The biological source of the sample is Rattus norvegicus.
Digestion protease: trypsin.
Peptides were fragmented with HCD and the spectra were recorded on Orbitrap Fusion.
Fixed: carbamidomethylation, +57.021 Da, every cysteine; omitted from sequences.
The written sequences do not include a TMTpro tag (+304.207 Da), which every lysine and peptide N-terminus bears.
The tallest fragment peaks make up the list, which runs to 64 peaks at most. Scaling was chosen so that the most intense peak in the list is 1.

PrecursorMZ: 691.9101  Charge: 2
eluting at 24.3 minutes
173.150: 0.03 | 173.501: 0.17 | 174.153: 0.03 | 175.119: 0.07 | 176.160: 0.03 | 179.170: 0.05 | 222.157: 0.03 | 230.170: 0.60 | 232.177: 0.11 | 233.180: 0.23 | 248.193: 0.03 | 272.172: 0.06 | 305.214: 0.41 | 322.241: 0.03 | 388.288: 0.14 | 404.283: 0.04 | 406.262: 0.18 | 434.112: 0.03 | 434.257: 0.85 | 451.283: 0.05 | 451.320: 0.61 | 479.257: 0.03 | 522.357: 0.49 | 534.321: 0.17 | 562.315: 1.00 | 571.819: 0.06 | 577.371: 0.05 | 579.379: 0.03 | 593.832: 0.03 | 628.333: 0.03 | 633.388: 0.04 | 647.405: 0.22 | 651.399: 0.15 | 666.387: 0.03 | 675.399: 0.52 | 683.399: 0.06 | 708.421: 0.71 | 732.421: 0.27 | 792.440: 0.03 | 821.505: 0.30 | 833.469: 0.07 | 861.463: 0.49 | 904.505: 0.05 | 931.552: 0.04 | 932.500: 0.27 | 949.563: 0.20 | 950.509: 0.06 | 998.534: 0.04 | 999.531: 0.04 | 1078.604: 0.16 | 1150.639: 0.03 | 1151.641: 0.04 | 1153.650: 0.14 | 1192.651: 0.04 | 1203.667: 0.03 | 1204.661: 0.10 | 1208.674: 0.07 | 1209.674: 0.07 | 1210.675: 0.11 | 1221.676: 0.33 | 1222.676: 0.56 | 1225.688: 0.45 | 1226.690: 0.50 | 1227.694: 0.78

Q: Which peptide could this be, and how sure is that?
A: {"EQIGEAK": "99%"}

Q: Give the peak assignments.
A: 451.320 y_1 +K | 522.357 y_2 +A | 651.399 y_3 +E | 708.421 y_4 +G | 821.505 y_5 +I | 949.563 y_6 +Q | 434.257 b_1 +E | 562.315 b_2 +Q | 675.399 b_3 +I | 732.421 b_4 +G | 861.463 b_5 +E | 932.500 b_6 +A | 633.388 y_3-H2O | 931.552 y_6-H2O | 406.262 a_1 | 534.321 a_2 | 647.405 a_3 | 833.469 a_5 | 904.505 a_6 | 683.399 prec-NH3(2+) | 305.214 whole tag

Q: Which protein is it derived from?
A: Ankyrin 2 (Ank2, F1M5N3), residues 2221 to 2227 (other genes whose proteins hold it: 1).

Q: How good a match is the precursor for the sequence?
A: Since the calculated m/z is 691.9104, the error works out to -0.4 ppm.

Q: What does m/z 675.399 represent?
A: m/z 675.399, ion b_3, the first 3 residues (EQI), charge 1+.